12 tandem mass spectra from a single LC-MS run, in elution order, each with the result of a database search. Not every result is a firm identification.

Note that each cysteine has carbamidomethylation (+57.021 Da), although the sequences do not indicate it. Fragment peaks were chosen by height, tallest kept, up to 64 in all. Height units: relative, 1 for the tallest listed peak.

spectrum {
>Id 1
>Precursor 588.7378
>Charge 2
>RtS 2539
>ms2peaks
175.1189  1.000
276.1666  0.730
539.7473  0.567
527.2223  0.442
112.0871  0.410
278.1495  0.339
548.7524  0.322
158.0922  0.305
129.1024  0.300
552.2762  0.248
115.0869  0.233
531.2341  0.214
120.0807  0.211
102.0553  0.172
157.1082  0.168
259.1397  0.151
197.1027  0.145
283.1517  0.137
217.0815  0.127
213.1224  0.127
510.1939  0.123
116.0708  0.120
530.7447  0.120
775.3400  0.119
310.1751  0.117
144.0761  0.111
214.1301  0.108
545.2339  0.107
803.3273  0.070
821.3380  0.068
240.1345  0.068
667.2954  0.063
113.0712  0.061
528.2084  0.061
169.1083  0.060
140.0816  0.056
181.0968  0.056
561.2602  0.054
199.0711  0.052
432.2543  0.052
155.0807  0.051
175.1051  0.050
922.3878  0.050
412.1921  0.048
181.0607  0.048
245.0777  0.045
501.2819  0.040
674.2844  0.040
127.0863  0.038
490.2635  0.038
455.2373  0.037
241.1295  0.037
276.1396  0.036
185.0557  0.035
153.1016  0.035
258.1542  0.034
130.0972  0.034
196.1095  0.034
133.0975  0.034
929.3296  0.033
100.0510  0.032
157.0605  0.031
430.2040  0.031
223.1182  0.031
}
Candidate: RGS[+79.9663]EDFETR, 99%
Modified residues: phosphorylation on S3 | Molecular formula: C44H70N15O21P | Theoretical neutral mass: 1175.4608 Da | Order not fixed by the main ion series: R1-G2, S3-D5, F6-E7
Peaks accounted for: y1 175.1189; y2 276.1666; precursor-H3PO4^2+ 539.7473; b5-H3PO4 527.2223; immonium R-NH3 112.0871; y1-NH3 158.0922; y4 552.2762; immonium F 120.0807; immonium E 102.0553; y1-H2O 157.1082; y2-NH3 259.1397; b2-NH3 197.1027; b3-H3PO4 283.1517; int. ED-CO 217.0815; b2 214.1301; b7-H3PO4 803.3273; y8-H3PO4 922.3878; b4-H3PO4 412.1921; int. ED 245.0777; b6-H3PO4 674.2844; y2-H2O 258.1542

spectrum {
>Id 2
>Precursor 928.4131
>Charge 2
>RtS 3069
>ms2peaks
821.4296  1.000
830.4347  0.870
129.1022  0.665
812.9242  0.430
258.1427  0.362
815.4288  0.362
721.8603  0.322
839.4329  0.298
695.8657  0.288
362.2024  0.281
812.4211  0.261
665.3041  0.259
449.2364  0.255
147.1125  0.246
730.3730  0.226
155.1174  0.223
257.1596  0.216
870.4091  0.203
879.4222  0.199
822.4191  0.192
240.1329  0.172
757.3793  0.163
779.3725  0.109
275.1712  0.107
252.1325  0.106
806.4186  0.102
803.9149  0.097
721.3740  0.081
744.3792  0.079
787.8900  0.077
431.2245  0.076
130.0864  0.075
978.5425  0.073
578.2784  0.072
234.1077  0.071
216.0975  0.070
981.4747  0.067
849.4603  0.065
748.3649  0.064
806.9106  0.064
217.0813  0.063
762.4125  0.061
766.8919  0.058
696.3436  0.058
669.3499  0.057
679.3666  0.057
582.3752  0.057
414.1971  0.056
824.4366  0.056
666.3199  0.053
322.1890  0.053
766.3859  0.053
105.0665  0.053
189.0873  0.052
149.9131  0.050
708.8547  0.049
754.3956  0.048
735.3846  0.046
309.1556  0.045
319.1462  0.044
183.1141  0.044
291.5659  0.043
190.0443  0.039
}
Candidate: LSS[+79.9663]LRAS[+79.9663]TSKSESSQK, 45%; LS[+79.9663]SLRAS[+79.9663]TSKSESSQK, 15%; LSS[+79.9663]LRASTS[+79.9663]KSESSQK, 15%; LSS[+79.9663]LRAST[+79.9663]SKSESSQK, 5%; none of these, 20%
Peaks accounted for for the leading candidate: y1-H2O 129.1022; y2-NH3 258.1427; y13-H3PO4^2+ 695.8657; y3 362.2024; y6 665.3041; y4 449.2364; y1 147.1125; y2-H2O 257.1596; precursor-H3PO4^2+ 879.4222; y14-H3PO4^2+ 779.3725; y2 275.1712; y4-H2O 431.2245; y1-NH3 130.0864; y5 578.2784; y9 981.4747; b2-H2O 183.1141

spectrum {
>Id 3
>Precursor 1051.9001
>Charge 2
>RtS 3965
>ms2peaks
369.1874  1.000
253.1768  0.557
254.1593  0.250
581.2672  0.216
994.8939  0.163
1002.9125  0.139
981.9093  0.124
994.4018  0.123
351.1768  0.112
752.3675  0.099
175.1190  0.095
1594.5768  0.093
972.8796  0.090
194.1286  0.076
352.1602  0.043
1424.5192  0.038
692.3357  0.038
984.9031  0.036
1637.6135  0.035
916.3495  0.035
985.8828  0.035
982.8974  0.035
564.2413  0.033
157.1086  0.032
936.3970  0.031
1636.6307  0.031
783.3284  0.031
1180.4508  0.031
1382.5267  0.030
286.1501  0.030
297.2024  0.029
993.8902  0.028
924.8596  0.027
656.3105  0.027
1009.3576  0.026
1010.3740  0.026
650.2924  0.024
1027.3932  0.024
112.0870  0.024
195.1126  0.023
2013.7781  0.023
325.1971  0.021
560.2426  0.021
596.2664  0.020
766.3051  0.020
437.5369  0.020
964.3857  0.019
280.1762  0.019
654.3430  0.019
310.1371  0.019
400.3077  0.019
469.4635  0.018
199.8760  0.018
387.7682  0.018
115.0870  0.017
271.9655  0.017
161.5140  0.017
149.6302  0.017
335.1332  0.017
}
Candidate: RPDPDS[+79.9663]DEDEDYERER, 50%; RPDPDSDEDEDY[+79.9663]ERER, 40%
Peaks accounted for for the leading candidate: b3 369.1874; b2 254.1593; b5 581.2672; precursor-H3PO4^2+ 1002.9125; b3-H2O 351.1768; y5 752.3675; y1 175.1190; b3-NH3 352.1602; b5-NH3 564.2413; y1-H2O 157.1086; y13-H3PO4 1636.6307; y2-H2O 286.1501; y15-H3PO4^2+ 924.8596; b6-H3PO4 650.2924; immonium R-NH3 112.0870; int. PDP 310.1371

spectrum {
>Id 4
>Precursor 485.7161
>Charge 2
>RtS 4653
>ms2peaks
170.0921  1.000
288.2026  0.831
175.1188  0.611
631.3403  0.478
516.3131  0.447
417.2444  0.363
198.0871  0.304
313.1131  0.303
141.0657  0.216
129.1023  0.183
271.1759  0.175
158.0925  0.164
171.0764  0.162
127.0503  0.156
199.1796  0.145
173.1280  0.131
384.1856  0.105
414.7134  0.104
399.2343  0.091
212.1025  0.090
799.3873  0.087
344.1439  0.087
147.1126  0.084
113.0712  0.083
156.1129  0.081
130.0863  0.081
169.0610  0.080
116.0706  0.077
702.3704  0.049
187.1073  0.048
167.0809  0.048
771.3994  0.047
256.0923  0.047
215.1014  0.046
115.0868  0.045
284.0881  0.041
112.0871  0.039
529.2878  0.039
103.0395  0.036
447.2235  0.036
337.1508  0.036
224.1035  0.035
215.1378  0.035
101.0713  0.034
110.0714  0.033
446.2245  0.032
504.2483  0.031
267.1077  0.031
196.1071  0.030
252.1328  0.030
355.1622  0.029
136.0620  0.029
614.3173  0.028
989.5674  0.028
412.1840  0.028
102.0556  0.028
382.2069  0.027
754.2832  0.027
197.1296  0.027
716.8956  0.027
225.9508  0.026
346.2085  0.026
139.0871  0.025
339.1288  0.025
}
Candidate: TS[+79.9663]ADVEIR, 95%; T[+79.9663]SADVEIR, 5%
Modified residues: phosphorylation on S2 | Molecular formula: C36H64N11O18P | Theoretical neutral mass: 969.4168 Da | Order not fixed by the main ion series: T1-S2
Peaks accounted for for the leading candidate: y2 288.2026; y1 175.1188; y5 631.3403; y4 516.3131; y3 417.2444; y2-NH3 271.1759; y1-NH3 158.0925; b2-H3PO4 171.0764; y3-H2O 399.2343; int. DVE 344.1439; y6 702.3704; int. DV-CO 187.1073; y7-H3PO4 771.3994; int. DV 215.1014; immonium R-NH3 112.0871; y5-NH3 614.3173; immonium E 102.0556

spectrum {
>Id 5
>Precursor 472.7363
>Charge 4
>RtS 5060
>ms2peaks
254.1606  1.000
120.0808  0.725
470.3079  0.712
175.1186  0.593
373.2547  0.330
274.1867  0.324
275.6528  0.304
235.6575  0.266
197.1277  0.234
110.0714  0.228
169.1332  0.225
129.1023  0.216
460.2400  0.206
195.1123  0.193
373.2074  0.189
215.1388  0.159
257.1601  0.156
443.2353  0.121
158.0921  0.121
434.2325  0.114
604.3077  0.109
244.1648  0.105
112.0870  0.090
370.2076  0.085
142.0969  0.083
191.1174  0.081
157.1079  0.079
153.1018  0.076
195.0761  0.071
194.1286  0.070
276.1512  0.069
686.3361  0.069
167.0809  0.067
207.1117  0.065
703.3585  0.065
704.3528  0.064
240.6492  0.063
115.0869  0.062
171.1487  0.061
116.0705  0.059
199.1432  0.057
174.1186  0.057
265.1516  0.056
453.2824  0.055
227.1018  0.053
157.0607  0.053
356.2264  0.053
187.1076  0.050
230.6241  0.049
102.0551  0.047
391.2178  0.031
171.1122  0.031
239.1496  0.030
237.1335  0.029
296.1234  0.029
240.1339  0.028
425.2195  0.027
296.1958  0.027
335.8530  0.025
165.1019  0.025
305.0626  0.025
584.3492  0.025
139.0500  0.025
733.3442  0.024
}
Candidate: RPHS[+79.9663]PEKAFSSNPVVR, 99%
Modified residues: phosphorylation on S4 | Molecular formula: C79H127N26O26P | Theoretical neutral mass: 1886.9152 Da | Order not fixed by the main ion series: R1-P2, S4-S11
Peaks accounted for: b2 254.1606; immonium F 120.0808; y4 470.3079; y1 175.1186; y3 373.2547; y2 274.1867; y4^2+ 235.6575; int. PV 197.1277; immonium H 110.0714; int. PV-CO 169.1332; b4-H3PO4 460.2400; b3-H2O 373.2074; y2-NH3 257.1601; b8-H3PO4^2+ 443.2353; y1-NH3 158.0921; immonium R-NH3 112.0870; y1-H2O 157.1079; b6-H3PO4 686.3361; int. VV-CO 171.1487; int. VV 199.1432; y4-NH3 453.2824; int. PE 227.1018; y3-NH3 356.2264; b3-H2O^2+ 187.1076; b4-H3PO4^2+ 230.6241; immonium E 102.0551; b3 391.2178; b2-NH3 237.1335; int. PVV 296.1958; int. HS[+79.9663] 305.0626; y5 584.3492

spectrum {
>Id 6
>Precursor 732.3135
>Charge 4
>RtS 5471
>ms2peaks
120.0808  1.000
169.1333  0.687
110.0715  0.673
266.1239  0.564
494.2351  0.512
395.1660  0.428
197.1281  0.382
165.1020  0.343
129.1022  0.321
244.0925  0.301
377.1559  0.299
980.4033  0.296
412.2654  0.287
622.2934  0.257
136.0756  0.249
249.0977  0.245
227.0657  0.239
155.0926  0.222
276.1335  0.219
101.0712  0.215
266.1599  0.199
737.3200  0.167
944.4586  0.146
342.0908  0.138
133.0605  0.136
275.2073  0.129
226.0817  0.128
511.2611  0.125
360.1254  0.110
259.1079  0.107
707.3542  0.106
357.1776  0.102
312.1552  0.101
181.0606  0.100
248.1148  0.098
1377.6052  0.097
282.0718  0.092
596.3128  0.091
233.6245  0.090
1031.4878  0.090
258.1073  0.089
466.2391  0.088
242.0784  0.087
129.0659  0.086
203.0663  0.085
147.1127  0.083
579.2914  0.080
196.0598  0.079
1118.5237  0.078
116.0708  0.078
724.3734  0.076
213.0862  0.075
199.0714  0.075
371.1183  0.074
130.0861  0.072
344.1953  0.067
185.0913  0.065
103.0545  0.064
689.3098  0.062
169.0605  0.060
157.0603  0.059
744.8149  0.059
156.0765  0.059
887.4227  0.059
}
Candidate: HQEVQDQDPVFQGSDSSGYQS[+79.9663]DHKK, 99%
Modified residues: phosphorylation on S21 | Molecular formula: C119H177N36O49P | Theoretical neutral mass: 2925.2203 Da | Order not fixed by the main ion series: H1-Q2, Q7-D8, P9-S16, S17-D22
Peaks accounted for: immonium F 120.0808; int. PV-CO 169.1333; immonium H 110.0715; b2 266.1239; b4 494.2351; b3 395.1660; int. PV 197.1281; y1-H2O 129.1022; int. QD 244.0925; y9^3+ 377.1559; b8 980.4033; y3 412.2654; b5 622.2934; immonium Y 136.0756; b2-NH3 249.0977; int. FQ 276.1335; immonium Q 101.0712; int. HK 266.1599; b6 737.3200; y8-H3PO4 944.4586; y2 275.2073; int. QEV 357.1776; int. DPV 312.1552; b2-H2O 248.1148; y13-H3PO4 1377.6052; y5-H3PO4 596.3128; y9-H3PO4 1031.4878; int. QE 258.1073; a4 466.2391; int. SD 203.0663; y1 147.1127; y10-H3PO4 1118.5237; y6-H3PO4 724.3734; int. DP 213.0862; y1-NH3 130.0861; int. PVF 344.1953; int. DP-CO 185.0913; y13-H3PO4^2+ 689.3098

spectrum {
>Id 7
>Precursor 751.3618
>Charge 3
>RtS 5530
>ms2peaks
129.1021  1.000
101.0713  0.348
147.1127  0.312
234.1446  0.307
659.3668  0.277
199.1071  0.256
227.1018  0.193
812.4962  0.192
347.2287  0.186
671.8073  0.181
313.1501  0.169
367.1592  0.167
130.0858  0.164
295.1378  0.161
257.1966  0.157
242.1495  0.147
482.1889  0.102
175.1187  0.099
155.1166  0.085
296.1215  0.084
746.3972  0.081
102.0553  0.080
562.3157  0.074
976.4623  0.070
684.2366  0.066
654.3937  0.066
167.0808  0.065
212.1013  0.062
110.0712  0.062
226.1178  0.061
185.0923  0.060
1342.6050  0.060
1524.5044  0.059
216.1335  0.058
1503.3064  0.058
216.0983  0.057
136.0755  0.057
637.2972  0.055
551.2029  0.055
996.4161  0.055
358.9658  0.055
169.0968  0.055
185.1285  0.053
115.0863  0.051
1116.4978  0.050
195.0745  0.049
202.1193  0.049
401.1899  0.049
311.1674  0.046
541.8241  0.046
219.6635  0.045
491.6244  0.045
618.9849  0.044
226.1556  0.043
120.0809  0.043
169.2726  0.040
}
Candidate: KKAALQTAPES[+79.9663]ADDSPSQLSK, 80%; KKAALQTAPESADDS[+79.9663]PSQLSK, 10%
Peaks accounted for for the leading candidate: b2^2+ 129.1021; immonium Q 101.0713; y1 147.1127; y2 234.1446; y6 659.3668; int. PE-CO 199.1071; int. PE 227.1018; b8 812.4962; y3 347.2287; y13-H3PO4^2+ 671.8073; int. PSQ 313.1501; y1-NH3 130.0858; int. PSQ-H2O 295.1378; b2 257.1966; int. LQ 242.1495; y7 746.3972; immonium E 102.0553; y5 562.3157; y9 976.4623; int. SP-H2O 167.0808; int. SP 185.0923; y13-H3PO4 1342.6050; y2-H2O 216.1335; int. SQ 216.0983; int. AP 169.0968; int. AL 185.1285

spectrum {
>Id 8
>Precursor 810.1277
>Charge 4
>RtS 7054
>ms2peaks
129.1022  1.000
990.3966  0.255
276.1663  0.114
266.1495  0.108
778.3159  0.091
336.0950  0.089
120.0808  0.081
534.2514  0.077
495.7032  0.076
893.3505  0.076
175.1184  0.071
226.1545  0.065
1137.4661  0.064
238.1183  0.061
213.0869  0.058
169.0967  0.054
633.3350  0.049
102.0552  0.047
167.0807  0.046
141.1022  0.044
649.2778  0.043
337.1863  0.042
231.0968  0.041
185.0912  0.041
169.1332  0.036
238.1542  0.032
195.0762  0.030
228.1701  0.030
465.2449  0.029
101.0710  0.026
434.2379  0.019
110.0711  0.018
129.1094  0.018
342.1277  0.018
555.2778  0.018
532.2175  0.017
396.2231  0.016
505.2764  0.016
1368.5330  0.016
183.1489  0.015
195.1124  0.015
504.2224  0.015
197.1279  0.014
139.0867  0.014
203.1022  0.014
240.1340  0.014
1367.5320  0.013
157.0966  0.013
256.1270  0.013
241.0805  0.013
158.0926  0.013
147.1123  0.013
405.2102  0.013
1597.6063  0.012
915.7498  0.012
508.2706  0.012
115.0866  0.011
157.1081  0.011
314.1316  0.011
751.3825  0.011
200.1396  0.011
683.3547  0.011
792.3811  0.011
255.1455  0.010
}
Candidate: VKPAS[+79.9663]PVAQPKEEAKTETEFPDEDEETR, 45%; VKPASPVAQPKEEAKTET[+79.9663]EFPDEDEETR, 25%; VKPASPVAQPKEEAKT[+79.9663]ETEFPDEDEETR, 20%
Peaks accounted for for the leading candidate: y8 990.3966; y2 276.1663; y6 778.3159; int. PAS[+79.9663] 336.0950; immonium F 120.0808; y4 534.2514; y8^2+ 495.7032; y7 893.3505; y1 175.1184; y9 1137.4661; immonium E 102.0552; y5 649.2778; b2 228.1701; immonium Q 101.0710; int. PDE 342.1277; int. PKEEA 555.2778; int. PAS[+79.9663]PV 532.2175; int. PVAQ 396.2231; y1-NH3 158.0926; y3 405.2102; y1-H2O 157.1081

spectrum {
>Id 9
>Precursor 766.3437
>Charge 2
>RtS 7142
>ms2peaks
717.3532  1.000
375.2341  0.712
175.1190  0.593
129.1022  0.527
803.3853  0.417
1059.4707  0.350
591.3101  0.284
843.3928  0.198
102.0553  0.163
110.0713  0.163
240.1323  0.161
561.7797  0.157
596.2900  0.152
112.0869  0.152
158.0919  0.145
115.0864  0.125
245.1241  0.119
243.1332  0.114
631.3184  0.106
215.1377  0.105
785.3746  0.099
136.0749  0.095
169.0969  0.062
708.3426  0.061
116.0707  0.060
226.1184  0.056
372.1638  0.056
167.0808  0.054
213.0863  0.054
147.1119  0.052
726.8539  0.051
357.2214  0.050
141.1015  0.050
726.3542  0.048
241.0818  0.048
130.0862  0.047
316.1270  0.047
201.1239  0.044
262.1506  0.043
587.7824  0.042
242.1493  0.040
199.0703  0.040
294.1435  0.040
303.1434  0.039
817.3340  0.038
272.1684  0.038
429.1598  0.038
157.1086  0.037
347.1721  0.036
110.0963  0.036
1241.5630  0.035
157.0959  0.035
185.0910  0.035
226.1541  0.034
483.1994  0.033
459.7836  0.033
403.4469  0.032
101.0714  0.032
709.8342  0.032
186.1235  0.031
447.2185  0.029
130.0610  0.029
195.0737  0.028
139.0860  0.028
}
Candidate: LES[+79.9663]YRPDTDLSR, 99%
Modified residues: phosphorylation on S3 | Molecular formula: C61H99N18O26P | Theoretical neutral mass: 1530.6716 Da | Order not fixed by the main ion series: L1-E2, Y4-R5, P6-D7, T8-D9
Peaks accounted for: precursor-H3PO4^2+ 717.3532; y3 375.2341; y1 175.1190; y7 803.3853; b9-H3PO4 1059.4707; y5 591.3101; b7-H3PO4 843.3928; immonium E 102.0553; y9^2+ 561.7797; y10-H3PO4^2+ 596.2900; immonium R-NH3 112.0869; y1-NH3 158.0919; y2-NH3 245.1241; b2 243.1332; b5-H3PO4 631.3184; a2 215.1377; y7-H2O 785.3746; immonium Y 136.0749; int. PD 213.0863; y3-H2O 357.2214; int. LS 201.1239; y2 262.1506; int. PDTD 429.1598; y1-H2O 157.1086; int. PD-CO 185.0910

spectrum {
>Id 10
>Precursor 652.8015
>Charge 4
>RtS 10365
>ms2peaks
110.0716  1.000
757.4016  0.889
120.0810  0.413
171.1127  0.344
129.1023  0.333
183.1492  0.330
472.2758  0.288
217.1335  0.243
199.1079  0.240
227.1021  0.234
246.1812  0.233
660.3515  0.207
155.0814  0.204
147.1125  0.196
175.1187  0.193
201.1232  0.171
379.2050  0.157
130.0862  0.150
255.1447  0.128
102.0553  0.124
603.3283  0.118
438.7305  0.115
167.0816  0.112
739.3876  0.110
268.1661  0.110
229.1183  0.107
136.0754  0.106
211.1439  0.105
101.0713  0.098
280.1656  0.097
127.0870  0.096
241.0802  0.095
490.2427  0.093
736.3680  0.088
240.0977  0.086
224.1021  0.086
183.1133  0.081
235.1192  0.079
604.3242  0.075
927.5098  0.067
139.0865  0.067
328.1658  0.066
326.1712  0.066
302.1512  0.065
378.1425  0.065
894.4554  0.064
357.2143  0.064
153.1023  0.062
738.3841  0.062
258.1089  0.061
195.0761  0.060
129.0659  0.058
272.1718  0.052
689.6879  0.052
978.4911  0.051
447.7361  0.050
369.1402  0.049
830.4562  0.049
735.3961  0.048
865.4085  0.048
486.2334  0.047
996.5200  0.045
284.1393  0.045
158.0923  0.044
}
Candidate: TPFGPLS[+79.9663]SRSAPAS[+79.9663]PTHPGLMSPR, 25%; TPFGPLSSRS[+79.9663]APAS[+79.9663]PTHPGLMSPR, 25%; TPFGPLSS[+79.9663]RSAPAS[+79.9663]PTHPGLMSPR, 20%; TPFGPLSSRSAPAS[+79.9663]PT[+79.9663]HPGLMSPR, 5%; none of these, 25%
Peaks accounted for for the leading candidate: immonium H 110.0716; y7 757.4016; immonium F 120.0810; a2 171.1127; int. PL-CO 183.1492; b2 199.1079; y6 660.3515; int. GP 155.0814; y1 175.1187; y7^2+ 379.2050; y2-NH3 255.1447; y5 603.3283; y8-H2O^2+ 438.7305; y7-H2O 739.3876; int. GPL 268.1661; int. PL 211.1439; int. GP-CO 127.0870; y4 490.2427; int. HP 235.1192; b3-H2O 328.1658; int. PFG 302.1512; int. PLS[+79.9663] 378.1425; y8 894.4554; y2 272.1718; y9-NH3 978.4911; y8^2+ 447.7361; y1-NH3 158.0923

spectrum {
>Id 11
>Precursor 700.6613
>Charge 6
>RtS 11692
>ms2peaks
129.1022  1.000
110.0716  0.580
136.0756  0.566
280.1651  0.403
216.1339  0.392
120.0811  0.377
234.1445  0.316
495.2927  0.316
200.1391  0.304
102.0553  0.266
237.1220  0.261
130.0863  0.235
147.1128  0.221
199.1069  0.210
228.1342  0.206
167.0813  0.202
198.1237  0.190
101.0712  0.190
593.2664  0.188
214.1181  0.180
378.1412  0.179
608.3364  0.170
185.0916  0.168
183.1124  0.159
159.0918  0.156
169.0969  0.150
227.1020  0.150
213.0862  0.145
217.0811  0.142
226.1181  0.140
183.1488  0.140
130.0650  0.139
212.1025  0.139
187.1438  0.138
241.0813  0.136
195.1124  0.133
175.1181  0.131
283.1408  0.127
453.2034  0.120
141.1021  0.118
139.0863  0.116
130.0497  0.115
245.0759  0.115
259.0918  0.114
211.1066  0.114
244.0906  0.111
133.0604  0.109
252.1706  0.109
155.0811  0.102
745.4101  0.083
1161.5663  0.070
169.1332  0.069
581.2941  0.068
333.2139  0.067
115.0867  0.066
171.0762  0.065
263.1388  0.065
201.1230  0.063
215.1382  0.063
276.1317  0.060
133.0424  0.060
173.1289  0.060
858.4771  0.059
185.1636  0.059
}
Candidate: S[+79.9663]KSPLPPEEEAKDEEEDQTLVNLDTYTSDLHFQVSK, 55%; SKS[+79.9663]PLPPEEEAKDEEEDQTLVNLDTYTSDLHFQVSK, 30%
Peaks accounted for for the leading candidate: y1-H2O 129.1022; immonium H 110.0716; immonium Y 136.0756; y2-H2O 216.1339; immonium F 120.0811; y2 234.1445; b5-H3PO4 495.2927; immonium E 102.0553; y1-NH3 130.0863; y1 147.1128; b2-H3PO4 198.1237; immonium Q 101.0712; b5 593.2664; y5 608.3364; y6 745.4101; y10^2+ 581.2941; y3 333.2139; y7 858.4771

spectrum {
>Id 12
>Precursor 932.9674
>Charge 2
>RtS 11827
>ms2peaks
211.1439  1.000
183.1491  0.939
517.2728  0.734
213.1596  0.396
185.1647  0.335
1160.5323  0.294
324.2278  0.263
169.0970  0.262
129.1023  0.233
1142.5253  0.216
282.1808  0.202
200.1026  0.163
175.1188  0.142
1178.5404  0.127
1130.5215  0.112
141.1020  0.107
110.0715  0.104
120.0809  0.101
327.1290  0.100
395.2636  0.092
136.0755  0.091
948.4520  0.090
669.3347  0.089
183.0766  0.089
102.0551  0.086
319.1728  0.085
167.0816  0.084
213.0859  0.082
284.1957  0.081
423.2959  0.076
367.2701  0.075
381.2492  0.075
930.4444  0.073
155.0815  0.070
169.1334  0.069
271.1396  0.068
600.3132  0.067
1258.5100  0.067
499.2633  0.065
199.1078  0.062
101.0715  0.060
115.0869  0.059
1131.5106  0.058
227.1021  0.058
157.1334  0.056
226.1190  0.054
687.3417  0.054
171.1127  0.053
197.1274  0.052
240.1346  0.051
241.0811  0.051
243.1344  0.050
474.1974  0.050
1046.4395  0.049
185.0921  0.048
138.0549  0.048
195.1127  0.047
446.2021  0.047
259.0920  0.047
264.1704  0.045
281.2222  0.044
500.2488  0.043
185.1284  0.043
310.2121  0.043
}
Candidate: VLAPILPDNFST[+79.9663]PTGSR, 85%; VLAPILPDNFS[+79.9663]TPTGSR, 10%
Modified residues: phosphorylation on T12 | Molecular formula: C80H130N21O28P | Theoretical neutral mass: 1863.9132 Da | Order not fixed by the main ion series: V1-L2, P7-D8, N9-T12, P13-T14, G15-S16
Peaks accounted for for the leading candidate: y5 517.2728; b2 213.1596; a2 185.1647; y11-H3PO4 1160.5323; int. PIL 324.2278; int. LAP 282.1808; y1 175.1188; immonium F 120.0809; int. PDN 327.1290; int. LAPI 395.2636; y9-H3PO4 948.4520; y3 319.1728; b3 284.1957; b4 381.2492; y6-H3PO4 600.3132; y11 1258.5100; y5-H2O 499.2633; y7-H3PO4 687.3417; int. PDNF 474.1974; y9 1046.4395; y5-NH3 500.2488

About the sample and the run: The material is from Homo sapiens. Sample details: health: multiple myeloma; strain: MM.1S; extract: phosphopeptide enrichment (Fe3+-IMAC). Digestion was done with trypsin. Spectra were acquired by HCD fragmentation; the instrument was Q Exactive Plus.